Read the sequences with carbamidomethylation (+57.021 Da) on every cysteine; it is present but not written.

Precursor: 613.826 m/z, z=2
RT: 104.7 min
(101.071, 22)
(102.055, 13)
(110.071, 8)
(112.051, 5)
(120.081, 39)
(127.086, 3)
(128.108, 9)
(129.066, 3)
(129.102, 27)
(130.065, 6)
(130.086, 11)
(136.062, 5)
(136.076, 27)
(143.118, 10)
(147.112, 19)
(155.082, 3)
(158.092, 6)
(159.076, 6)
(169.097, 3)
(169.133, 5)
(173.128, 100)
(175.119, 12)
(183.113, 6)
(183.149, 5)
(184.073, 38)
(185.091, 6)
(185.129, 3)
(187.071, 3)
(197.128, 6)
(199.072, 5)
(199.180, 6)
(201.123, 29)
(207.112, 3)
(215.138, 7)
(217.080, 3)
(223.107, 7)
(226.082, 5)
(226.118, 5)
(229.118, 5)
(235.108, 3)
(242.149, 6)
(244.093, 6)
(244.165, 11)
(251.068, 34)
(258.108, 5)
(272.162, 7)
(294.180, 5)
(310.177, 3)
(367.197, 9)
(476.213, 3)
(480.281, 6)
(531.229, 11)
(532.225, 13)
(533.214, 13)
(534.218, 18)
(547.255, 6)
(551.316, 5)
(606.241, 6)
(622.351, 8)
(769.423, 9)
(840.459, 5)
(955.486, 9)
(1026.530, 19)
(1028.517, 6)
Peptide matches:
1. TVADAFAALGYK (0.99)
Formula: C57H87N13O17 | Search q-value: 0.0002 | Protein match: NodB homology domain-containing protein (D9Q98_009940, A0A9D4YSN3) | Organism: Chlorella vulgaris | Measured neutral mass: 1225.637 Da
Ions assigned:
m/z 173.128: a2
m/z 120.081: Imm-F
m/z 201.123: b2
m/z 136.076: Imm-Y
m/z 129.102: y1-H2O
m/z 1026.530: y10
m/z 147.112: y1
m/z 130.086: y1-NH3
m/z 244.165: a3
m/z 769.423: y7
m/z 367.197: y3
m/z 955.486: y9
m/z 622.351: y6
m/z 272.162: b3
m/z 159.076: internal AD-CO
m/z 242.149: internal ALG
m/z 480.281: y4
m/z 183.113: b2-H2O
m/z 551.316: y5
m/z 258.108: internal ADA
m/z 840.459: y8
m/z 187.071: internal AD
m/z 185.129: internal AL
m/z 310.177: y2

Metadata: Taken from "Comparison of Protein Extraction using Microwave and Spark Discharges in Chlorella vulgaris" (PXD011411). This sample is of Chlorella vulgaris origin. Conditions of this sample: material: whole cells; treatment: spark discharge; extract: pellet; time: directly processed. Proteolysis was carried out with trypsin. MS/MS on Q Exactive, fragmentation by HCD.